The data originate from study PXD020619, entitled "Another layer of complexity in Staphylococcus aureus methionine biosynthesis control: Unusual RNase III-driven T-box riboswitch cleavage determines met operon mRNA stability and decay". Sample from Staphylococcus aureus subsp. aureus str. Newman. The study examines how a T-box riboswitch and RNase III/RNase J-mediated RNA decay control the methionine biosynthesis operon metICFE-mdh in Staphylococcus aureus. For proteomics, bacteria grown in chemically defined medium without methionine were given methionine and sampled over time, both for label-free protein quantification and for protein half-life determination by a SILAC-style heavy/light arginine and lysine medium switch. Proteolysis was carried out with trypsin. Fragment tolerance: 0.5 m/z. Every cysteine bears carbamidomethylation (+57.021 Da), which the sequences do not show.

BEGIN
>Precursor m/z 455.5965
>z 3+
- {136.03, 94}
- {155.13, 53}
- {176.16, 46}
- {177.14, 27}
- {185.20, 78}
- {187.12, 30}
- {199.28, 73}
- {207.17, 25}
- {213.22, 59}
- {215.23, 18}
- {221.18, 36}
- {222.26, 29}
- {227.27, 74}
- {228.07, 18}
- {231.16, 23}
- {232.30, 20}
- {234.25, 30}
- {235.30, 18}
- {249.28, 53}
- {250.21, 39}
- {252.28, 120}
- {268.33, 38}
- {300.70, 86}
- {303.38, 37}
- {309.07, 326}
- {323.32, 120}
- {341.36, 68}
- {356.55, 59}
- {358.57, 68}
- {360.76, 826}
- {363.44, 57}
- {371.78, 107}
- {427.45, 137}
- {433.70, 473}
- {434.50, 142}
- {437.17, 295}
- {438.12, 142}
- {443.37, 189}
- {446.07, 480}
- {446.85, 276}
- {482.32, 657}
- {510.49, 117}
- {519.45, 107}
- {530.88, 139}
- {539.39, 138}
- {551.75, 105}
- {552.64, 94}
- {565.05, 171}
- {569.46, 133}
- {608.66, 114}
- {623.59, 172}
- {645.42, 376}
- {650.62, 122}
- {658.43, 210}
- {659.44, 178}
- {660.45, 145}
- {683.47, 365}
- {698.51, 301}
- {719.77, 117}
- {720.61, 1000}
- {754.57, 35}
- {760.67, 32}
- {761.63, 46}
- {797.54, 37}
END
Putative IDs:
  K(+8.01)GSSNYPIEILK(+8.01) (0.98)
Modified residues: a heavy SILAC label on K1 and a heavy SILAC label on K12
Elemental formula: C49[13C]12H101N11[15N]4O19
Calculated mass: 1363.7682 Da
Bond coverage: 6 of 11
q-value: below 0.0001
Source protein: Oligopeptidase F (NWMN_0870, A0A0H3KBV6)
Location: 559-570
Taxon: Staphylococcus aureus
Stretches of unproven order: K1-N5, E9-I10
Marked peaks:
136.03 Y immonium
155.13 y1
268.33 y2
323.32 b6++
360.76 y6++
371.78 b7++
482.32 b5
510.49 y4
623.59 y5
645.42 b6
720.61 y6